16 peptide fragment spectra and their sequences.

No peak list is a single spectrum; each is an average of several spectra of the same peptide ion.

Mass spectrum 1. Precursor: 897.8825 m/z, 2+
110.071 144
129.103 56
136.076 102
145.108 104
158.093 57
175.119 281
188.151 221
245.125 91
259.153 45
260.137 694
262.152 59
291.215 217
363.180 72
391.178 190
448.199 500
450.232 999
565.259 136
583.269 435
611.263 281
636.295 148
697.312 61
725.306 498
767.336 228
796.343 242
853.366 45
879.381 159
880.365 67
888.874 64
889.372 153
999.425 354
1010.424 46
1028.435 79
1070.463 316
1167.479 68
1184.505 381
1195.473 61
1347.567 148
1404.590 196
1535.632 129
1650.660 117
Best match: [iTRAQ4plex]-DMGYNATMMADSTSR
Match confidence: almost certain, 99%
Alternatives: nothing close
Modified residues: an iTRAQ 4-plex tag on the N-terminus | Calculated mass: 1793.7504 Da | Species: Plasmodium falciparum
Assigned peaks: 175.119 [y1], 262.152 [y2], 450.232 [y4], 565.259 [y5], 636.295 [y6], 767.336 [y7], 999.425 [y9], 1070.463 [y10], 1184.505 [y11], 1347.567 [y12], 1404.590 [y13], 1535.632 [y14], 260.137 [b1], 391.178 [b2], 448.199 [b3], 611.263 [b4], 725.306 [b5], 796.343 [b6], 1028.435 [b8], 158.093 [y1-NH3], 245.125 [y2-NH3], 1167.479 [y11-NH3], 879.381 [b7-H2O], 880.365 [b7-NH3], 1010.424 [b8-H2O], 363.180 [a2], 583.269 [a4], 697.312 [a5], 888.874 [precursor-H2O^2], 889.372 [precursor-NH3^2], 136.076 [imm(Y)], 145.108 [cleaved tag]

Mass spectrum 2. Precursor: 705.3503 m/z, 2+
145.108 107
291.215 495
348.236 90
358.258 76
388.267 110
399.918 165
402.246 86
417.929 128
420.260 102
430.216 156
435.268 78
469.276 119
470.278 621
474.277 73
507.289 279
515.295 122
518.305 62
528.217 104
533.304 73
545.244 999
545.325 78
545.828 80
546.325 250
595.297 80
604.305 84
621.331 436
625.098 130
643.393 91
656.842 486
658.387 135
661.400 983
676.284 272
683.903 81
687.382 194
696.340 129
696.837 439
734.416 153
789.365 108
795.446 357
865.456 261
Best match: [iTRAQ4plex]-GNNDMINSEK[iTRAQ4plex]
Match confidence: almost certain, 99%
Alternatives: nothing close
Modified residues: an iTRAQ 4-plex tag on the N-terminus and an iTRAQ 4-plex tag on K10 | Calculated mass: 1408.6860 Da
Assigned peaks: 291.215 [y1], 420.260 [y2], 507.289 [y3], 621.331 [y4], 734.416 [y5], 865.456 [y6], 430.216 [b3], 545.244 [b4], 676.284 [b5], 789.365 [b6], 402.246 [y2-H2O], 604.305 [y4-NH3], 528.217 [b4-NH3], 696.340 [precursor-H2O^2], 696.837 [precursor-NH3^2], 145.108 [cleaved tag]

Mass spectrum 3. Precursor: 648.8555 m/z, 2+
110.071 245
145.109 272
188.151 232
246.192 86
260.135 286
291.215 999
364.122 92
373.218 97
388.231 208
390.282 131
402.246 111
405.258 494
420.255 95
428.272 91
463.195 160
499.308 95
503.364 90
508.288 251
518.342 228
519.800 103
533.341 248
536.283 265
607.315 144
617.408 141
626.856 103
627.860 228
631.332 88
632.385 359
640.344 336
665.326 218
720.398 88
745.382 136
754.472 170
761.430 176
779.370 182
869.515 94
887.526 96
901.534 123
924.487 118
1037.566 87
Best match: [iTRAQ4plex]-DLYENINK[iTRAQ4plex]
Match confidence: almost certain, 99%
Alternatives: nothing close
Modified residues: an iTRAQ 4-plex tag on the N-terminus and an iTRAQ 4-plex tag on K8 | Calculated mass: 1295.6965 Da
Assigned peaks: 291.215 [y1], 405.258 [y2], 518.342 [y3], 632.385 [y4], 761.430 [y5], 924.487 [y6], 1037.566 [y7], 260.135 [b1], 373.218 [b2], 536.283 [b3], 665.326 [b4], 779.370 [b5], 388.231 [y2-NH3], 508.288 [a3], 640.344 [precursor-NH3^2], 145.109 [cleaved tag]

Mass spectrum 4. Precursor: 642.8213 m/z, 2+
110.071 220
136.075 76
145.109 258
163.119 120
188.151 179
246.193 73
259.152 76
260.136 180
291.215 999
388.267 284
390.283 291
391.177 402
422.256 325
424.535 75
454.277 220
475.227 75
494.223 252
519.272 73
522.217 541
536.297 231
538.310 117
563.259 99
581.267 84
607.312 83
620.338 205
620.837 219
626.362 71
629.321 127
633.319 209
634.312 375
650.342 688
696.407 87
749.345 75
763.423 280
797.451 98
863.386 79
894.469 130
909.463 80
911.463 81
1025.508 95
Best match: [iTRAQ4plex]-DMMINNMK[iTRAQ4plex]
Match confidence: almost certain, 99%
Alternatives: nothing close
Modified residues: an iTRAQ 4-plex tag on the N-terminus and an iTRAQ 4-plex tag on K8 | Calculated mass: 1283.6280 Da
Assigned peaks: 291.215 [y1], 422.256 [y2], 536.297 [y3], 650.342 [y4], 763.423 [y5], 894.469 [y6], 1025.508 [y7], 260.136 [b1], 391.177 [b2], 522.217 [b3], 749.345 [b5], 863.386 [b6], 519.272 [y3-NH3], 633.319 [y4-NH3], 494.223 [a3], 634.312 [precursor-NH3^2], 145.109 [cleaved tag]

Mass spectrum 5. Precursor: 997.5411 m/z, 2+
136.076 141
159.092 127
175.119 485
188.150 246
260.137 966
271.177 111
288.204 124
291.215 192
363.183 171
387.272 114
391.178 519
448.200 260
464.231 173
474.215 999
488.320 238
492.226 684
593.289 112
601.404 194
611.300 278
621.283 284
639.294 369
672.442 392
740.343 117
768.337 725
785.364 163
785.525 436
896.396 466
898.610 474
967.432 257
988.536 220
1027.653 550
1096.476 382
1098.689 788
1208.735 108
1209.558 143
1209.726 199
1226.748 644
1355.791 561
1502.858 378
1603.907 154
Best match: [iTRAQ4plex]-DMTFEQAEILALTVLR
Match confidence: almost certain, 99%
Alternatives: nothing close
Modified residues: an iTRAQ 4-plex tag on the N-terminus | Calculated mass: 1993.0676 Da
Assigned peaks: 175.119 [y1], 288.204 [y2], 387.272 [y3], 488.320 [y4], 601.404 [y5], 672.442 [y6], 785.525 [y7], 898.610 [y8], 1027.653 [y9], 1098.689 [y10], 1226.748 [y11], 1355.791 [y12], 1502.858 [y13], 1603.907 [y14], 260.137 [b1], 391.178 [b2], 492.226 [b3], 639.294 [b4], 768.337 [b5], 896.396 [b6], 967.432 [b7], 1096.476 [b8], 1209.558 [b9], 271.177 [y2-NH3], 1208.735 [y11-H2O], 1209.726 [y11-NH3], 474.215 [b3-H2O], 621.283 [b4-H2O], 363.183 [a2], 464.231 [a3], 611.300 [a4], 740.343 [a5], 988.536 [precursor-H2O^2]

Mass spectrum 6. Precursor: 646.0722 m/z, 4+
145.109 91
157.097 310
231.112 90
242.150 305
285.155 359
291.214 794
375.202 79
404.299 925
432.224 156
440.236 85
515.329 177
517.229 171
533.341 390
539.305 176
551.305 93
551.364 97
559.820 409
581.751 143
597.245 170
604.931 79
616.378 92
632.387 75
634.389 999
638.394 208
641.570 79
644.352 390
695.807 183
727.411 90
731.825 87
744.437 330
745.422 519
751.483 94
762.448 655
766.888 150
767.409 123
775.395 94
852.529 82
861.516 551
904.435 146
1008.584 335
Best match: [iTRAQ4plex]-EC[Carbamidomethyl]YIHADEIDAMHTLSFIK[iTRAQ4plex]
Match confidence: almost certain, 99%
Alternatives: nothing close
Modified residues: an iTRAQ 4-plex tag on the N-terminus, carbamidomethylation on C2 and an iTRAQ 4-plex tag on K19 | Calculated mass: 2580.2596 Da
Assigned peaks: 291.214 [y1], 404.299 [y2], 551.364 [y3], 638.394 [y4], 751.483 [y5], 852.529 [y6], 597.245 [b3], 517.229 [b7^2], 581.751 [b8^2], 695.807 [b10^2], 641.570 [precursor-H2O^4], 145.109 [cleaved tag]

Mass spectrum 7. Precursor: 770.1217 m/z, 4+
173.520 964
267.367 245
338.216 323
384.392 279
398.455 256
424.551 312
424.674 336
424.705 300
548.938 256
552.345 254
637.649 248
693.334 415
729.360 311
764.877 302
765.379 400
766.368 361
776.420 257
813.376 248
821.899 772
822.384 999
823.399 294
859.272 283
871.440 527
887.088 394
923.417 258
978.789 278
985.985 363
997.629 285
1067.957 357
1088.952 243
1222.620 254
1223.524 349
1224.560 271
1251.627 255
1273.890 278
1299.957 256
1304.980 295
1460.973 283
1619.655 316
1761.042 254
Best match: [iTRAQ4plex]-FQSADETGQDLVNANHEASDEVREK[iTRAQ4plex]
Match confidence: highly likely, 90%
Alternatives: nothing close
Modified residues: an iTRAQ 4-plex tag on the N-terminus and an iTRAQ 4-plex tag on K25 | Calculated mass: 3076.4577 Da
Assigned peaks: 338.216 [y4^2], 729.360 [y11^2], 764.877 [y12^2], 821.899 [y13^2], 871.440 [y14^2], 693.334 [b5], 822.384 [b6], 923.417 [b7], 1223.524 [b10], 813.376 [y13-NH3^2], 765.379 [y12^2 iso1], 823.399 [b6 iso1]

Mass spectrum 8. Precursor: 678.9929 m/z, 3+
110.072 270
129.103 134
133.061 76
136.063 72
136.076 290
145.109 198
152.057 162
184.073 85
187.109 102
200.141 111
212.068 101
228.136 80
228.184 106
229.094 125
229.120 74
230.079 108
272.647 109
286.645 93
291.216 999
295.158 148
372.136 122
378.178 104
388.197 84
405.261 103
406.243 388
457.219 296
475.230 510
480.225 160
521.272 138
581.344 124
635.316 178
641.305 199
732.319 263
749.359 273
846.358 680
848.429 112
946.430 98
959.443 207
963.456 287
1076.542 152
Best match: [iTRAQ4plex]-ENSPC[Carbamidomethyl]NIIDVNNDDK[iTRAQ4plex]
Match confidence: almost certain, 99%
Alternatives: nothing close
Modified residues: an iTRAQ 4-plex tag on the N-terminus, carbamidomethylation on C5 and an iTRAQ 4-plex tag on K15 | Calculated mass: 2033.9568 Da
Assigned peaks: 291.216 [y1], 406.243 [y2], 521.272 [y3], 635.316 [y4], 749.359 [y5], 848.429 [y6], 963.456 [y7], 1076.542 [y8], 388.197 [b2], 475.230 [b3], 732.319 [b5], 846.358 [b6], 959.443 [b7], 946.430 [y7-NH3], 457.219 [b3-H2O], 200.141 [internal NI-CO], 228.136 [internal NI], 229.094 [internal NN], 229.120 [internal ID], 230.079 [internal ND], 372.136 [internal PC[Carbamidomethyl]N], 145.109 [cleaved tag]

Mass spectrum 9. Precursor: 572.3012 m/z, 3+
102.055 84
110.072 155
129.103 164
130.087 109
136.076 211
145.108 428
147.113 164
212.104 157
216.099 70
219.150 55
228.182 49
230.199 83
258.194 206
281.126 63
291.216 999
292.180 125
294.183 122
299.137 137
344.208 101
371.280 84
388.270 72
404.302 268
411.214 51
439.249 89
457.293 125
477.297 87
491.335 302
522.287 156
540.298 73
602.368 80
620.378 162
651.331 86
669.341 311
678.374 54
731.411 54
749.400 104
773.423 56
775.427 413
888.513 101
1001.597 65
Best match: [iTRAQ4plex]-FFTEPNSQESLK[iTRAQ4plex]
Match confidence: almost certain, 99%
Alternatives: nothing close
Modified residues: an iTRAQ 4-plex tag on the N-terminus and an iTRAQ 4-plex tag on K12 | Calculated mass: 1713.8817 Da
Assigned peaks: 291.216 [y1], 404.302 [y2], 491.335 [y3], 620.378 [y4], 292.180 [b1], 439.249 [b2], 540.298 [b3], 669.341 [b4], 602.368 [y4-H2O], 731.411 [y5-NH3], 522.287 [b3-H2O], 651.331 [b4-H2O], 212.104 [internal PN], 216.099 [internal SQ], 281.126 [internal PNS-H2O], 299.137 [internal PNS], 102.055 [imm(E)], 145.108 [cleaved tag]

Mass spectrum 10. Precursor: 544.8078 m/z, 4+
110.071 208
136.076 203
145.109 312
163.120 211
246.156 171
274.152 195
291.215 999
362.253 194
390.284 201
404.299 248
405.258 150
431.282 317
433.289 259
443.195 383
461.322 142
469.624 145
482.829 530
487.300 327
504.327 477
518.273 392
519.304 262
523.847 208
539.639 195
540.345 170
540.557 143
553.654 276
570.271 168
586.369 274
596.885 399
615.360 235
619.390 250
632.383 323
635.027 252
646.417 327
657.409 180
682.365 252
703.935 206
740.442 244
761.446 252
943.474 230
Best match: [iTRAQ4plex]-EPFHDDVIDK[iTRAQ4plex]EK[iTRAQ4plex]K[iTRAQ4plex]
Match confidence: almost certain, 99%
Alternatives: nothing close
Modified residues: an iTRAQ 4-plex tag on the N-terminus, an iTRAQ 4-plex tag on K10, an iTRAQ 4-plex tag on K12 and an iTRAQ 4-plex tag on K13 | Calculated mass: 2175.2023 Da
Assigned peaks: 291.215 [y1], 482.829 [y4^2], 540.345 [y5^2], 596.885 [y6^2], 646.417 [y7^2], 431.282 [y7^3], 703.935 [y8^2], 469.624 [y8^3], 761.446 [y9^2], 553.654 [y10^3], 635.027 [y12^3], 274.152 [b1], 518.273 [b3], 443.195 [b6^2], 246.156 [a1], 110.071 [imm(H)], 145.109 [cleaved tag]

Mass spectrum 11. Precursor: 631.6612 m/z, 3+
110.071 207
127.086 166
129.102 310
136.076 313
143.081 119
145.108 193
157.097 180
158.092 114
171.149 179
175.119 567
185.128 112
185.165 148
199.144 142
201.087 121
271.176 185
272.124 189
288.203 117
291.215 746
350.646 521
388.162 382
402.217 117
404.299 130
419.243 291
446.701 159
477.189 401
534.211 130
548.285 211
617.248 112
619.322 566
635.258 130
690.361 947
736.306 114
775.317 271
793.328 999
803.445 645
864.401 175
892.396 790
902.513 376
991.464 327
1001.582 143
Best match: [iTRAQ4plex]-C[Carbamidomethyl]GDGTTGVVVLAAEMLR
Match confidence: almost certain, 99%
Alternatives: nothing close
Modified residues: an iTRAQ 4-plex tag on the N-terminus and carbamidomethylation on C1 | Calculated mass: 1891.9618 Da
Assigned peaks: 175.119 [y1], 288.203 [y2], 419.243 [y3], 548.285 [y4], 619.322 [y5], 690.361 [y6], 803.445 [y7], 902.513 [y8], 1001.582 [y9], 477.189 [b3], 534.211 [b4], 635.258 [b5], 736.306 [b6], 793.328 [b7], 892.396 [b8], 991.464 [b9], 158.092 [y1-NH3], 271.176 [y2-NH3], 617.248 [b5-H2O], 775.317 [b7-H2O], 864.401 [a8], 129.102 [internal GV-CO], 143.081 [internal AA], 157.097 [internal GV], 171.149 [internal VV-CO], 185.128 [internal LA], 199.144 [internal VV], 201.087 [internal AE], 272.124 [internal AAE], 145.108 [cleaved tag]

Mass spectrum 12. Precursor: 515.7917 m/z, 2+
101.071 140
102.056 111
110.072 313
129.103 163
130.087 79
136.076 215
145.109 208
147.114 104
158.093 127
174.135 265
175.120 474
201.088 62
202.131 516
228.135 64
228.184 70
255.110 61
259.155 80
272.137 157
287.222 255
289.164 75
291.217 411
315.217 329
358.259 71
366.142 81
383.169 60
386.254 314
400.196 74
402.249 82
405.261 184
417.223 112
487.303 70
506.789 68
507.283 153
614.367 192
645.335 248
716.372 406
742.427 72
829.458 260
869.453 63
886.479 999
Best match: [iTRAQ4plex]-GLAEVQNR
Match confidence: almost certain, 99%
Alternatives: nothing close
Modified residues: an iTRAQ 4-plex tag on the N-terminus | Calculated mass: 1029.5689 Da
Assigned peaks: 175.120 [y1], 289.164 [y2], 417.223 [y3], 645.335 [y5], 716.372 [y6], 829.458 [y7], 202.131 [b1], 315.217 [b2], 386.254 [b3], 614.367 [b5], 742.427 [b6], 158.093 [y1-NH3], 272.137 [y2-NH3], 400.196 [y3-NH3], 174.135 [a1], 287.222 [a2], 358.259 [a3], 506.789 [precursor-H2O^2], 507.283 [precursor-NH3^2], 201.088 [internal AE], 228.135 [internal VQ], 101.071 [imm(Q)], 102.056 [imm(E)], 145.109 [cleaved tag]

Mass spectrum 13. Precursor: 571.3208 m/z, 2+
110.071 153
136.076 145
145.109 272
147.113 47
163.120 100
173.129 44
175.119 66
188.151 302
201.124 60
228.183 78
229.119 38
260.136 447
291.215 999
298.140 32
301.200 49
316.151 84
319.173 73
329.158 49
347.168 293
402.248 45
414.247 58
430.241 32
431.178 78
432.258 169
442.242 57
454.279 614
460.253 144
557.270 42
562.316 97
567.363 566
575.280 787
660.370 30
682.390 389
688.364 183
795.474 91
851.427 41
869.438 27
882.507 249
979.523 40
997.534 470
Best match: [iTRAQ4plex]-DSIDLYK[iTRAQ4plex]
Match confidence: almost certain, 99%
Alternatives: nothing close
Modified residues: an iTRAQ 4-plex tag on the N-terminus and an iTRAQ 4-plex tag on K7 | Calculated mass: 1140.6270 Da | Species: Plasmodium falciparum
Assigned peaks: 291.215 [y1], 454.279 [y2], 567.363 [y3], 682.390 [y4], 795.474 [y5], 882.507 [y6], 260.136 [b1], 347.168 [b2], 460.253 [b3], 575.280 [b4], 688.364 [b5], 851.427 [b6], 329.158 [b2-H2O], 442.242 [b3-H2O], 557.270 [b4-H2O], 319.173 [a2], 432.258 [a3], 660.370 [a5], 562.316 [precursor-H2O^2], 173.129 [internal SI-CO], 201.124 [internal SI], 229.119 [internal ID], 298.140 [internal SID-H2O], 316.151 [internal SID], 136.076 [imm(Y)], 145.109 [cleaved tag]

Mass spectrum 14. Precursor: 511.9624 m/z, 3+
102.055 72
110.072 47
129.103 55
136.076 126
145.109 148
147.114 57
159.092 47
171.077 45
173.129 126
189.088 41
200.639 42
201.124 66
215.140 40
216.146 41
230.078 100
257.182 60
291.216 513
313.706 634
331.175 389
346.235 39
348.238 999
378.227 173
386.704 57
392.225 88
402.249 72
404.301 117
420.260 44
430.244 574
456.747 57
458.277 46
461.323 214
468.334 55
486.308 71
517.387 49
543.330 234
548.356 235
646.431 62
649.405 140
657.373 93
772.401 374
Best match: [iTRAQ4plex]-ADVINDLTSIGK[iTRAQ4plex]
Match confidence: almost certain, 99%
Alternatives: nothing close
Modified residues: an iTRAQ 4-plex tag on the N-terminus and an iTRAQ 4-plex tag on K12 | Calculated mass: 1532.8654 Da
Assigned peaks: 291.216 [y1], 348.238 [y2], 461.323 [y3], 548.356 [y4], 649.405 [y5], 216.146 [b1], 331.175 [b2], 430.244 [b3], 543.330 [b4], 657.373 [b5], 772.401 [b6], 402.249 [a3], 171.077 [internal TS-H2O], 173.129 [internal SI-CO], 189.088 [internal TS], 201.124 [internal SI], 215.140 [internal LT], 230.078 [internal ND], 145.109 [cleaved tag]

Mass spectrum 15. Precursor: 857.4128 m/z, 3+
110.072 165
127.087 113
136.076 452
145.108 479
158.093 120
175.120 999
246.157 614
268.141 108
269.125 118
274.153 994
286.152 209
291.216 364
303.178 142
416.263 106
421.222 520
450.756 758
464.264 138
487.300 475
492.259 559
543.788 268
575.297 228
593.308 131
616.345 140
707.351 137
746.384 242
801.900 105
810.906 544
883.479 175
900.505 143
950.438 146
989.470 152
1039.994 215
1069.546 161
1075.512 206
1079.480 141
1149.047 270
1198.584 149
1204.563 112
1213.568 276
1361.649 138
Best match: [iTRAQ4plex]-EFATNQDELYEADRQEALQR
Match confidence: almost certain, 99%
Alternatives: nothing close
Modified residues: an iTRAQ 4-plex tag on the N-terminus | Calculated mass: 2569.2167 Da
Assigned peaks: 175.120 [y1], 303.178 [y2], 416.263 [y3], 487.300 [y4], 616.345 [y5], 900.505 [y7], 450.756 [y7^2], 543.788 [y9^2], 746.384 [y12^2], 810.906 [y13^2], 989.470 [y16^2], 1039.994 [y17^2], 1075.512 [y18^2], 1149.047 [y19^2], 274.153 [b1], 421.222 [b2], 492.259 [b3], 593.308 [b4], 707.351 [b5], 950.438 [b7], 1079.480 [b8], 158.093 [y1-NH3], 286.152 [y2-NH3], 883.479 [y7-NH3], 1069.546 [y9-NH3], 1361.649 [y11-NH3], 801.900 [y13-H2O^2], 575.297 [b4-H2O], 246.157 [a1], 464.264 [a3], 136.076 [imm(Y)], 145.108 [cleaved tag]

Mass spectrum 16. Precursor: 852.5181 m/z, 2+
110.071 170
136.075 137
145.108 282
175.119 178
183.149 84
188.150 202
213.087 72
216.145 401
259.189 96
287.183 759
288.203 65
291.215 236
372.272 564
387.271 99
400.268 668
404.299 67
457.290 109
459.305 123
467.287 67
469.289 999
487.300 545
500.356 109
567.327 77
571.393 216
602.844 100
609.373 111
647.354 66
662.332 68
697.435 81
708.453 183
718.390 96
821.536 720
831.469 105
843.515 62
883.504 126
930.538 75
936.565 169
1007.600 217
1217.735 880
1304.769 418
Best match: [iTRAQ4plex]-AALSPLADLHALVLR
Match confidence: almost certain, 99%
Alternatives: nothing close
Modified residues: an iTRAQ 4-plex tag on the N-terminus | Calculated mass: 1703.0216 Da
Assigned peaks: 175.119 [y1], 288.203 [y2], 387.271 [y3], 500.356 [y4], 571.393 [y5], 708.453 [y6], 821.536 [y7], 936.565 [y8], 1007.600 [y9], 1217.735 [y11], 609.373 [y11^2], 1304.769 [y12], 216.145 [b1], 287.183 [b2], 400.268 [b3], 487.300 [b4], 697.435 [b6], 883.504 [b8], 567.327 [b10^2], 602.844 [b11^2], 469.289 [b4-H2O], 188.150 [a1], 259.189 [a2], 372.272 [a3], 459.305 [a4], 843.515 [precursor-H2O^2], 647.354 [internal PLADLH], 110.071 [imm(H)], 145.108 [cleaved tag]

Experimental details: Sample from Plasmodium falciparum. Peptides were fragmented with HCD.